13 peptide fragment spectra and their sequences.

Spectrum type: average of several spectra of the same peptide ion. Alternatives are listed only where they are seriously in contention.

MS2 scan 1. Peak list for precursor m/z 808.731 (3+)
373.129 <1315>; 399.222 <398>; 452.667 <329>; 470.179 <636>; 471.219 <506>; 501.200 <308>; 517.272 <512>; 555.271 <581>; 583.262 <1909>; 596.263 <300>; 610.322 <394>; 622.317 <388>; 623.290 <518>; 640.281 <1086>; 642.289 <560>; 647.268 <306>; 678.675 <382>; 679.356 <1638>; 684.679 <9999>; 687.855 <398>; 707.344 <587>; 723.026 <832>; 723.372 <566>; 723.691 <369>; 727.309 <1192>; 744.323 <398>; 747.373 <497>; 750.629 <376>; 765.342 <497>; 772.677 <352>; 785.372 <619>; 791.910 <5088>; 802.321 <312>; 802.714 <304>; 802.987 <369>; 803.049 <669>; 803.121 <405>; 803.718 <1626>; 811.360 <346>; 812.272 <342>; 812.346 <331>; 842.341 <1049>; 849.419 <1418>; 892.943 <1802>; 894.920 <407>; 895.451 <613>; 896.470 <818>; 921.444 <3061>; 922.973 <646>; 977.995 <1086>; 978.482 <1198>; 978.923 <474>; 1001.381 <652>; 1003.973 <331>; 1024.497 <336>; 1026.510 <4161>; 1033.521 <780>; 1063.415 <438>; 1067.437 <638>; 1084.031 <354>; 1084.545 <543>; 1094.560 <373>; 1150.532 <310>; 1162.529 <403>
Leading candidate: ADADPLGSDPGAPGAVHSSLYASLR (prob. 90%)
Annotated peaks:
* 791.91 = y16(2+)
* 1026.51 = y21(2+)
* 921.44 = y19(2+)
* 583.26 = b6
* 892.94 = y18(2+)
* 679.36 = y13(2+)
* 849.42 = y17(2+)
* 373.13 = b4
* 978.48 = y20(2+)+i
* 727.31 = b8
* 640.28 = b7
* 978.00 = y20(2+)
* 842.34 = b9
* 723.03 = y22(3+)
* 896.47 = y8
* 1033.52 = y9
* 803.05 = parent-NH3(3+)
* 1067.44 = b12
* 470.18 = b5
* 555.27 = a6
* 723.37 = y22(3+)+i
* 1084.55 = y22(2+)+i
* 517.27 = y9(2+)
* 622.32 = y12-NH3(2+)
* 1084.03 = y22(2+)
* 802.71 = parent-H2O(3+)

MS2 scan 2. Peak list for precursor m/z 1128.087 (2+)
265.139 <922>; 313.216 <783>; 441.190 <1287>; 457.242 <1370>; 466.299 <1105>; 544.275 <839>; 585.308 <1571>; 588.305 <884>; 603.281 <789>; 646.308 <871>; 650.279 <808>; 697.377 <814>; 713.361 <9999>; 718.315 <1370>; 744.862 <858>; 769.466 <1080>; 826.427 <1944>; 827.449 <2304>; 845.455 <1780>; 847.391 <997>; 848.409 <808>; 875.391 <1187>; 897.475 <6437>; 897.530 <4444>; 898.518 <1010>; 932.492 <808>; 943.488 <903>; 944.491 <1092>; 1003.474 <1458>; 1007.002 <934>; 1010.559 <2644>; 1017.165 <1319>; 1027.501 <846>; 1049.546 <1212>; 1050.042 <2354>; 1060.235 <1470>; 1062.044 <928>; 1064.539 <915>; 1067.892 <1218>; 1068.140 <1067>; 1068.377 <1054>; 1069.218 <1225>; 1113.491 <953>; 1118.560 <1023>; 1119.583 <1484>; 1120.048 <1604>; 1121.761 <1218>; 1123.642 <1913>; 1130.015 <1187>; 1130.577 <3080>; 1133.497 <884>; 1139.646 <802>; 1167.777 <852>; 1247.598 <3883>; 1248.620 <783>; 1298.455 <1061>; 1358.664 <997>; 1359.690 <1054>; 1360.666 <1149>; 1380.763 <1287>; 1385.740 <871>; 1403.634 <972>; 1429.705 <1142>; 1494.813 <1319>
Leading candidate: ASPDLDYLQELLAIQQQGPR (prob. 90%)
Annotated peaks:
* 713.36 = y6
* 897.48 = y8
* 1010.56 = y9
* 826.43 = y7
* 1123.64 = y10
* 585.31 = y5
* 1119.58 = parent-NH3(2+)
* 1003.47 = b9
* 457.24 = y4
* 441.19 = internal PDLD
* 1380.76 = y12
* 875.39 = b8
* 1429.71 = b13
* 1359.69 = b12+i
* 1358.66 = b12

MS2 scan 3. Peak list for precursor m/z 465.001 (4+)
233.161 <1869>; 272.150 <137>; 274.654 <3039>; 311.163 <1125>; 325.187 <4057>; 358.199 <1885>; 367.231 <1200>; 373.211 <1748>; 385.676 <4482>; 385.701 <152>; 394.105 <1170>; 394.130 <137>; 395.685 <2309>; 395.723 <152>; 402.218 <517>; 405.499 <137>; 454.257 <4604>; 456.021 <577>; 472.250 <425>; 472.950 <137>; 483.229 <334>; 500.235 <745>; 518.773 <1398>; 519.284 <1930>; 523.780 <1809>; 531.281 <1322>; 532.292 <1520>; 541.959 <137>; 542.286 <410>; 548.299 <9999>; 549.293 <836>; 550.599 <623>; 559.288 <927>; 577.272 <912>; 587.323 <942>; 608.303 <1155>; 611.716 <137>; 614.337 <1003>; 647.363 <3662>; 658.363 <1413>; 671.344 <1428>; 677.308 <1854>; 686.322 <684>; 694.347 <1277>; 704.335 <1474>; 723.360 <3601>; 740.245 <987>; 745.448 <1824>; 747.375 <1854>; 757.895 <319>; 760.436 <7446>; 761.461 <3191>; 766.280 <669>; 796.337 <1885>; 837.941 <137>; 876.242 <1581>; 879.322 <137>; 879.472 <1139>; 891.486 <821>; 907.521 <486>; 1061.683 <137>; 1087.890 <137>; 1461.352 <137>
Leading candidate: APGVFSYVEFLVHVHR (prob. 99%)
Annotated peaks:
* 548.30 = y4
* 760.44 = y6
* 454.26 = y7(2+)
* 325.19 = b4
* 647.36 = y5
* 274.65 = y4(2+)
* 704.34 = b7-H2O
* 518.77 = y8(2+)
* 531.28 = y4-NH3
* 559.29 = b6
* 549.29 = y4+i
* 907.52 = y7
* 472.25 = b5
* 757.90 = y12-H2O(2+)

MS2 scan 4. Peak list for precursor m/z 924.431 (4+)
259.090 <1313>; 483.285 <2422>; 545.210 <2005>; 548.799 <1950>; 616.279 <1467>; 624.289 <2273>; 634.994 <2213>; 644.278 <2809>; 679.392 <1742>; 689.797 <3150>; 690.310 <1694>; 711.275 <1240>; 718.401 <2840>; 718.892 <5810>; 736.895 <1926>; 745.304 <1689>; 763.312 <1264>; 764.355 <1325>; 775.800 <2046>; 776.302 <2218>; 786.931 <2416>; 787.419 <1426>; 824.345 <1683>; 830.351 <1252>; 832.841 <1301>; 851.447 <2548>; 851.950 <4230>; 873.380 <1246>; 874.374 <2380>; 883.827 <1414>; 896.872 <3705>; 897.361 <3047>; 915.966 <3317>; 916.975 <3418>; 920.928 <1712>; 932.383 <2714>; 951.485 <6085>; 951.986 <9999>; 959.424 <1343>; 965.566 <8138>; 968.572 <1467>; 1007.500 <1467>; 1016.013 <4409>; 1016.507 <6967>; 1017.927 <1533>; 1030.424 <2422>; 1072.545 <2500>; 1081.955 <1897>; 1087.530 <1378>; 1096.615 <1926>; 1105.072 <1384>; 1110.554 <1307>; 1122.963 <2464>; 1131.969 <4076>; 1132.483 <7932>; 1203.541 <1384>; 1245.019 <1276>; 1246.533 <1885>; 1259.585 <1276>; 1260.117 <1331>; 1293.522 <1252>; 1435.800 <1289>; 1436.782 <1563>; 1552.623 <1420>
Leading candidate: DKDGEVGDDVFDEELEAEETDN[Deamidated]PELAVKPVYVK (prob. 90%)
Annotated peaks:
* 951.99 = y17(2+)
* 1016.51 = y18(2+)
* 851.95 = y15(2+)
* 896.87 = b16(2+)
* 897.36 = b16(2+)+i
* 644.28 = b6
* 932.38 = b17(2+)
* 1030.42 = b10
* 776.30 = b14(2+)+i
* 634.99 = y17(3+)
* 775.80 = b14(2+)
* 545.21 = b5
* 736.90 = y13(2+)
* 679.39 = y12(2+)
* 616.28 = a6
* 1007.50 = y18-H2O(2+)
* 787.42 = y14(2+)
* 1259.59 = y22(2+)
* 711.28 = b13(2+)

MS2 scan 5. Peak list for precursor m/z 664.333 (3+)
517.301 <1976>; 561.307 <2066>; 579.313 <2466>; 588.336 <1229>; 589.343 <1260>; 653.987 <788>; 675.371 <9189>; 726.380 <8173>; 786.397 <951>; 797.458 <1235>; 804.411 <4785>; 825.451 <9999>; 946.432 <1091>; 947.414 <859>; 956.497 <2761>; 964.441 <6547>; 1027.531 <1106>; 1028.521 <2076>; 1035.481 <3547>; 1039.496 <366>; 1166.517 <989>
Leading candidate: AHAVTVFVMAC[Carbamidomethyl]ESATQLR (prob. 99%)
Annotated peaks:
* 825.45 = b8
* 675.37 = y6
* 726.38 = b7
* 964.44 = y8
* 804.41 = y7
* 1035.48 = y9
* 956.50 = b9
* 579.31 = b6
* 561.31 = b6-H2O
* 517.30 = y4
* 797.46 = a8
* 588.34 = y5
* 1027.53 = b10
* 946.43 = y8-H2O
* 1166.52 = y10
* 786.40 = y7-H2O
* 947.41 = y8-NH3

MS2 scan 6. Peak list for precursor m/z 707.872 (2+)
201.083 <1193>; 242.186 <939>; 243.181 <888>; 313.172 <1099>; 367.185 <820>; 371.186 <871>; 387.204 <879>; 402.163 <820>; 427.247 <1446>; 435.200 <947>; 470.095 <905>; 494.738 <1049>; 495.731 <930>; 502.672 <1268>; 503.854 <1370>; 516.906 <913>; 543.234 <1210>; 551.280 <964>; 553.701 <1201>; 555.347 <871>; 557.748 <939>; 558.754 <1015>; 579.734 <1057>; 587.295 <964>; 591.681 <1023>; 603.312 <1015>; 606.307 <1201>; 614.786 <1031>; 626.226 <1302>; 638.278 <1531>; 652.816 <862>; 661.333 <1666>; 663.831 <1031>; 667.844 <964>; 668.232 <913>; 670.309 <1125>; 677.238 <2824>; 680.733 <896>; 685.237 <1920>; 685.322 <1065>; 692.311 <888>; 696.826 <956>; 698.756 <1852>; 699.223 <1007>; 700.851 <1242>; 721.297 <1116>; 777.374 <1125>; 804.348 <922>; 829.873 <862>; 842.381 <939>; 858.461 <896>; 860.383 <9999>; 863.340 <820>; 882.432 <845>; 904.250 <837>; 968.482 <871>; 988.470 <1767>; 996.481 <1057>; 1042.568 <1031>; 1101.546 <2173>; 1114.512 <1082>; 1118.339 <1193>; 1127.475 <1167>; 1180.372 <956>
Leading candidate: AELLKPQAEMER (prob. 90%)
Annotated peaks:
* 860.38 = y7
* 1101.55 = y9
* 988.47 = y8
* 427.25 = b4
* 201.08 = b2
* 494.74 = y8(2+)
* 663.83 = y11-NH3(2+)
* 551.28 = y9(2+)
* 435.20 = y3
* 555.35 = b5

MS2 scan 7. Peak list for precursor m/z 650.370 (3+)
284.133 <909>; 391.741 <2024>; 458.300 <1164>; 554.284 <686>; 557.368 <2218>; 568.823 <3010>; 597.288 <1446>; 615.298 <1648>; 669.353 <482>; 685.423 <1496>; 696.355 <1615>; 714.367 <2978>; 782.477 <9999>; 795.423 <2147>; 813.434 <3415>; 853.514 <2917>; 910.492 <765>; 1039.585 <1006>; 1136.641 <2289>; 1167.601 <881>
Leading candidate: AAGTGSGLVVPWAPQVAVLR (prob. 90%)
Annotated peaks:
* 782.48 = y7
* 813.43 = b10
* 568.82 = y10(2+)
* 714.37 = b9
* 853.51 = y8
* 1136.64 = y10
* 557.37 = y5
* 795.42 = b10-H2O
* 391.74 = y7(2+)
* 615.30 = b8
* 696.36 = b9-H2O
* 685.42 = y6
* 597.29 = b8-H2O
* 458.30 = y4
* 1039.59 = y9
* 284.13 = internal PW
* 1167.60 = b13
* 910.49 = b11

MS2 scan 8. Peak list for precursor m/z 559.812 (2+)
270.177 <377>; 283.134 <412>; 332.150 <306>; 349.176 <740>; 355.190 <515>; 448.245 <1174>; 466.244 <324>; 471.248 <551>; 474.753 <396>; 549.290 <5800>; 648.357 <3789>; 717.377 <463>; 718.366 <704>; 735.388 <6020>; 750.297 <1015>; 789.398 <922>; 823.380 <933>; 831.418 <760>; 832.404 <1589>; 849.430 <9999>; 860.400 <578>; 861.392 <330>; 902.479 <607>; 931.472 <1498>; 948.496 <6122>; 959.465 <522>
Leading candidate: AVVNSVTVSSR (prob. 99%)
Annotated peaks:
* 849.43 = y8
* 948.50 = y9
* 735.39 = y7
* 549.29 = y5
* 648.36 = y6
* 832.40 = y8-NH3
* 931.47 = y9-NH3
* 448.25 = y4
* 831.42 = y8-H2O
* 349.18 = y3
* 718.37 = y7-NH3
* 471.25 = b5
* 717.38 = y7-H2O
* 474.75 = y9(2+)
* 270.18 = b3
* 332.15 = y3-NH3

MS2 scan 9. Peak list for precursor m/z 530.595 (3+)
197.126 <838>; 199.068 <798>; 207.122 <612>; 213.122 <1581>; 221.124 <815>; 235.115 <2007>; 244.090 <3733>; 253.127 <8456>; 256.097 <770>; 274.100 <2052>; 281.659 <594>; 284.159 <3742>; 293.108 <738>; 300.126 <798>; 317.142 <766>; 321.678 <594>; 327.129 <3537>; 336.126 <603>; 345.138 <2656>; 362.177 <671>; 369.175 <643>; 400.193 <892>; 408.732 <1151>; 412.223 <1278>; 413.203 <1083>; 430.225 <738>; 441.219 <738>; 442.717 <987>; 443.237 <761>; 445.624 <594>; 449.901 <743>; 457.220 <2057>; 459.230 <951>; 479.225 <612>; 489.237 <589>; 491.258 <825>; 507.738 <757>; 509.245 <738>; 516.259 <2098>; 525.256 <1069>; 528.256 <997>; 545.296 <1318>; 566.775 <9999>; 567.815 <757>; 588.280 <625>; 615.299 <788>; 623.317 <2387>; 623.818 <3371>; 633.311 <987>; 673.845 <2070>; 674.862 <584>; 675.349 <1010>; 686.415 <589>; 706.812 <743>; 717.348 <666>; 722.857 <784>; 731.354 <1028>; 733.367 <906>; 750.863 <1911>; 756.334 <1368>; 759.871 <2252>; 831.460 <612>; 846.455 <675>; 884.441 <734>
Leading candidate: AGDTITFKNNAGFPH (prob. 99%)
Annotated peaks:
* 566.78 = y10(2+)
* 253.13 = y2
* 244.09 = b3
* 327.13 = b4-H2O
* 623.82 = y11(2+)+i
* 345.14 = b4
* 623.32 = y11(2+)
* 759.87 = y14(2+)
* 516.26 = y9(2+)
* 673.85 = y12(2+)
* 457.22 = y4
* 274.10 = internal GDT
* 235.12 = y2-H2O
* 750.86 = y14-H2O(2+)
* 756.33 = y7
* 731.35 = y13(2+)
* 528.26 = y5
* 442.72 = y8(2+)
* 400.19 = y3
* 491.26 = internal TFKN
* 300.13 = internal NNA
* 317.14 = a4
* 507.74 = y9-NH3(2+)
* 884.44 = y8

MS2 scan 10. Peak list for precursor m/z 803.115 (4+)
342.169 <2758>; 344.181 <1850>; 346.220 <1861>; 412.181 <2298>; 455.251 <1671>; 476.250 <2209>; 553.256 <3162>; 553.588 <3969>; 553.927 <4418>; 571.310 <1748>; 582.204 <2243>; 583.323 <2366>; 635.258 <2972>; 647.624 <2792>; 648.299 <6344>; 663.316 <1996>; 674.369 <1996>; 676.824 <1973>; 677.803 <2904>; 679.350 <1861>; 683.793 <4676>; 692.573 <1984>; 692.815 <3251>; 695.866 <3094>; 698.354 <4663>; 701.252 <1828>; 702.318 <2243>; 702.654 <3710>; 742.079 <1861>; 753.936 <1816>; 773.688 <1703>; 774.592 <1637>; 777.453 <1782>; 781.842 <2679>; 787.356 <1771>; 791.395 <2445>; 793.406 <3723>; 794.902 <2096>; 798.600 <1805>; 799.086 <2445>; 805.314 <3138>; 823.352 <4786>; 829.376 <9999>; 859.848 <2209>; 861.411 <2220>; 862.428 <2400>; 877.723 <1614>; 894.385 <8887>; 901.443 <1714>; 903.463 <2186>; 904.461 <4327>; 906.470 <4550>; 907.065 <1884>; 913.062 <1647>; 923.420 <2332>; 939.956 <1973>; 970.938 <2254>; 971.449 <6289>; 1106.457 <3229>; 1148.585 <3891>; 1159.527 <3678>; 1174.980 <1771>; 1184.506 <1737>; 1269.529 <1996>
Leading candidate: DEAEHGLAAPDYPWPHAGIM[Oxidation]SSYDHASIR (prob. 90%)
Annotated peaks:
* 829.38 = y15(2+)
* 894.39 = b9
* 648.30 = y11(2+)
* 823.35 = b8
* 683.79 = b13(2+)
* 698.35 = y6
* 553.93 = y15(3+)+2i
* 553.59 = y15(3+)+i
* 1106.46 = b11
* 553.26 = y15(3+)
* 805.31 = b8-H2O
* 635.26 = b12(2+)
* 647.62 = y17(3+)
* 862.43 = y7+i
* 583.32 = y5
* 412.18 = b8(2+)
* 970.94 = y17(2+)
* 582.20 = b5
* 861.41 = y7
* 476.25 = internal PHAGI
* 1269.53 = b12
* 676.82 = y12(2+)
* 742.08 = y27(4+)
* 798.60 = parent-H2O(4+)
* 1174.98 = b22(2+)

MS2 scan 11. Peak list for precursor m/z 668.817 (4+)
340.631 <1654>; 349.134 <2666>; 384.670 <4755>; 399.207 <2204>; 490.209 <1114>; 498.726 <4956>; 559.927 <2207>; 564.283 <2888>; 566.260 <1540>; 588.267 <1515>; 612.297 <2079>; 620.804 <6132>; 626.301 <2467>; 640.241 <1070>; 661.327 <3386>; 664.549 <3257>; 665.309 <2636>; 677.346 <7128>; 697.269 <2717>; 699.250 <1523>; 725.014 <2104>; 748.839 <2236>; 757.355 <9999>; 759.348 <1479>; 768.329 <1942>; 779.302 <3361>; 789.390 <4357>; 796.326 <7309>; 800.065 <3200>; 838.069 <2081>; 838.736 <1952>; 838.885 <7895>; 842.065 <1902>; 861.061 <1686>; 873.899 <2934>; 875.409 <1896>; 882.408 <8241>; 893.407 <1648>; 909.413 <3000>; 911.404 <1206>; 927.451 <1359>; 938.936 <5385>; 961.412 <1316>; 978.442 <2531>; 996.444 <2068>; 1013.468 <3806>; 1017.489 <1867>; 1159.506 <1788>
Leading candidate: C[Carbamidomethyl]DNLHGVLSYC[Carbamidomethyl]INLSHQYVSHR (prob. 99%)
Annotated peaks:
* 757.36 = y12(2+)
* 882.41 = y14(2+)
* 838.89 = y13(2+)
* 796.33 = b7
* 677.35 = y11(2+)
* 620.80 = y10(2+)
* 938.94 = y15(2+)
* 498.73 = b9(2+)
* 789.39 = y6
* 1013.47 = y8
* 661.33 = y5
* 779.30 = b7-NH3
* 664.55 = parent-NH3(4+)
* 909.41 = b8
* 873.90 = b15(2+)
* 697.27 = b6
* 349.13 = b6(2+)
* 978.44 = b9-H2O
* 626.30 = y15(3+)
* 748.84 = y12-NH3(2+)
* 399.21 = y3
* 838.07 = y21(3+)
* 612.30 = y10-NH3(2+)
* 996.44 = b9
* 768.33 = a7
* 1159.51 = b10
* 490.21 = b9-NH3(2+)
* 640.24 = b5

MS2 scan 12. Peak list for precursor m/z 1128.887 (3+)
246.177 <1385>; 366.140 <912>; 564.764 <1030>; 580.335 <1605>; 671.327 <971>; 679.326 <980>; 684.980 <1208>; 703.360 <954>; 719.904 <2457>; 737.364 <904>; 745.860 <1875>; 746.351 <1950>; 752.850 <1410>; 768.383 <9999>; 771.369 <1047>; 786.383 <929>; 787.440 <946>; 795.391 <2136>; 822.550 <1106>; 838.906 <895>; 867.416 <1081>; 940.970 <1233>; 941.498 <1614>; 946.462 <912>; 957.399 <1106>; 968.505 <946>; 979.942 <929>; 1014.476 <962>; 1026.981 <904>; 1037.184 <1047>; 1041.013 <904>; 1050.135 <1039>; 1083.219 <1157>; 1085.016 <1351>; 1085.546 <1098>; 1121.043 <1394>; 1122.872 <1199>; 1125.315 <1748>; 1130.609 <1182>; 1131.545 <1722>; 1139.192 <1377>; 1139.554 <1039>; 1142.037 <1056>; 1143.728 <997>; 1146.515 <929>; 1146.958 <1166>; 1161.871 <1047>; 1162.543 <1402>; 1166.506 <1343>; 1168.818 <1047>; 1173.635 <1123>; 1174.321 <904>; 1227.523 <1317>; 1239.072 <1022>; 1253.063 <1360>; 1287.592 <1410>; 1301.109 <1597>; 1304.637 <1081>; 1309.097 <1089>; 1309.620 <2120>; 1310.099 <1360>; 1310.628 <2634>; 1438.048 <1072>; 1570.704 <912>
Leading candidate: DKFGAGEISTVVGASAVSGFFASAC[Carbamidomethyl]SLPFDYVK (prob. 90%)
Annotated peaks:
* 768.38 = y6
* 795.39 = b17(2+)
* 1309.62 = b27(2+)+i
* 746.35 = b16(2+)+i
* 745.86 = b16(2+)
* 1131.55 = y22-H2O(2+)
* 752.85 = y13(2+)
* 246.18 = y2
* 1085.02 = b23-NH3(2+)
* 940.97 = b20(2+)
* 1122.87 = parent-H2O(3+)
* 1309.10 = b27(2+)
* 867.42 = b19(2+)
* 564.76 = y9(2+)
* 679.33 = y12(2+)
* 671.33 = y5
* 1014.48 = b21(2+)
* 968.51 = y8
* 786.38 = b17-H2O(2+)
* 737.36 = b16-NH3(2+)
* 1026.98 = y19(2+)
* 1041.01 = b22-H2O(2+)
* 838.91 = b18(2+)

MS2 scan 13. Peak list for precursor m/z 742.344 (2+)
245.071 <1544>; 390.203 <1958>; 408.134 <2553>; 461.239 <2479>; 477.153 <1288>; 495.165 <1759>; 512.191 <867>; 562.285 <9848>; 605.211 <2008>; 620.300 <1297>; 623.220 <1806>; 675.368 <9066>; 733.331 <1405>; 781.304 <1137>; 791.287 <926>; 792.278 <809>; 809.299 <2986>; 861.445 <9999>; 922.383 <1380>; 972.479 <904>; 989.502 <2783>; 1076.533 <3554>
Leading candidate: DEYSQWITASQR (prob. 99%)
Annotated peaks:
* 861.45 = y7
* 562.29 = y5
* 675.37 = y6
* 1076.53 = y9
* 809.30 = b6
* 989.50 = y8
* 408.13 = b3
* 461.24 = y4
* 605.21 = b5-H2O
* 390.20 = y3
* 623.22 = b5
* 495.17 = b4
* 245.07 = b2
* 733.33 = parent-H2O(2+)
* 922.38 = b7
* 620.30 = y10(2+)
* 477.15 = b4-H2O
* 781.30 = a6
* 791.29 = b6-H2O
* 972.48 = y8-NH3
* 792.28 = b6-NH3

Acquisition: Biological source: Zea mays. Fragmentation: CID.